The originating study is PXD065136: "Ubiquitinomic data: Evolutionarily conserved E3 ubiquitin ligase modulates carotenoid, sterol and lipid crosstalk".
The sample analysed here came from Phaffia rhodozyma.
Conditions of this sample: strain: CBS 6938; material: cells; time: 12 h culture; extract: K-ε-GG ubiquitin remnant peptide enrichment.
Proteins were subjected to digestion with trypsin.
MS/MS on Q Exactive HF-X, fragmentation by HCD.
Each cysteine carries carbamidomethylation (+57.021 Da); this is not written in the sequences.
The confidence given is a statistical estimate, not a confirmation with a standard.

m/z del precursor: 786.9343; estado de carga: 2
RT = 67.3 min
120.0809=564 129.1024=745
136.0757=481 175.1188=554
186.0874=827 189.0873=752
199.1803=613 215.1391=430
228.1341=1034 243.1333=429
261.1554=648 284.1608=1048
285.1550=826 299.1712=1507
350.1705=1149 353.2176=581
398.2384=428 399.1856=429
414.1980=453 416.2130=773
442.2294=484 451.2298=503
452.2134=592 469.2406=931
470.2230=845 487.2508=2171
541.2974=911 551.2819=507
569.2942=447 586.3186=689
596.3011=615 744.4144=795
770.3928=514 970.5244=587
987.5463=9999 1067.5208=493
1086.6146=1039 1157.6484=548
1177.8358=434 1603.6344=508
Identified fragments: {"129.1024": "y1-H2O", "186.0874": "int(NA)", "189.0873": "b2", "215.1391": "int(TL)", "228.1341": "int(LN)", "261.1554": "y2", "284.1608": "b3-H2O", "285.1550": "int(NAV)", "299.1712": "int(LNA)", "398.2384": "int(LNAV)", "399.1856": "b4-NH3", "414.1980": "int(PTTN)", "416.2130": "b4", "469.2406": "b5-H2O", "470.2230": "b5-NH3", "487.2508": "b5", "569.2942": "b6-NH3", "586.3186": "b6", "970.5244": "y9-NH3", "987.5463": "y9", "1086.6146": "y10", "1157.6484": "y11"}
Putative peptide: STLNAVPTTNSLLNK
ID confidence: 0.90
Modifications: none
Monoisotopic mass: 1571.8519 Da
Error: +1.4 ppm
Bonds covered: 5 of 14
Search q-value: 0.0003
Protein match: Cpii coat sec24 protein (A0A0F7SHF1)
Protein positions: 212-226
Neutral mass: 1571.854 Da
Stretches of unproven order: S1-T2, L3-N4, P7-L13, N14-K15